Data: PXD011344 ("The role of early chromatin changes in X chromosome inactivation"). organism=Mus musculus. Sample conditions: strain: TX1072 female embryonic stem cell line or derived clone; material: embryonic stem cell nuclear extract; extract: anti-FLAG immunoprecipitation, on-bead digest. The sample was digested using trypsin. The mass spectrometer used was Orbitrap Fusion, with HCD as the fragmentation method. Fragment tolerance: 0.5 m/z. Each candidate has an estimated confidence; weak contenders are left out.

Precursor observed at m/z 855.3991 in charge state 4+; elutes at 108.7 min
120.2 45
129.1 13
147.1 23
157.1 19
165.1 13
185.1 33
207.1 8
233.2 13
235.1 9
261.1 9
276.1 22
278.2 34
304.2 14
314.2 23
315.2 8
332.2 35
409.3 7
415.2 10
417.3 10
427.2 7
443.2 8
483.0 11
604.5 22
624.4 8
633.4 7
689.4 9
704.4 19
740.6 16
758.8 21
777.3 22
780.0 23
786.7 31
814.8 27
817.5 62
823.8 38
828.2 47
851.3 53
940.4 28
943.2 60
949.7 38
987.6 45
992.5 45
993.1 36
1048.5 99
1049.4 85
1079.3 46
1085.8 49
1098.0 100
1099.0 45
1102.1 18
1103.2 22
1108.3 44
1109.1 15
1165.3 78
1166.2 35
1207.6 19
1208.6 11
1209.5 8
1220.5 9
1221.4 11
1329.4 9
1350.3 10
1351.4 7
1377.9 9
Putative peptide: FRCPEALFQPSFLGM[Oxidation]E[Dehydrated]SCGIHETTFNSIMK
Chance of being right: 0.15
Lower-ranked matches: FRCPEALFQPS[Dehydrated]FLGM[Oxidation]ESCGIHETTFNSIMK (0.10); FRCPEALFQPSFLGM[Oxidation]ES[Dehydrated]CGIHETTFNSIMK (0.10); none of these (0.65)
Precursor neutral mass: 3417.567 Da
Marked peaks for the first candidate: imm F 120.2 | y1-H2O 129.1 | y1 147.1 | y2-NH3 261.1 | a2 276.1 | y2 278.2 | b2 304.2 | b7++ 409.3 | b8++ 483.0 | y10++ 604.5 | b5 633.4 | y12++ 689.4 | b6 704.4 | b7 817.5 | b25+++ 943.2 | y10 1207.6 | y10 13C 1208.6 | y12 1377.9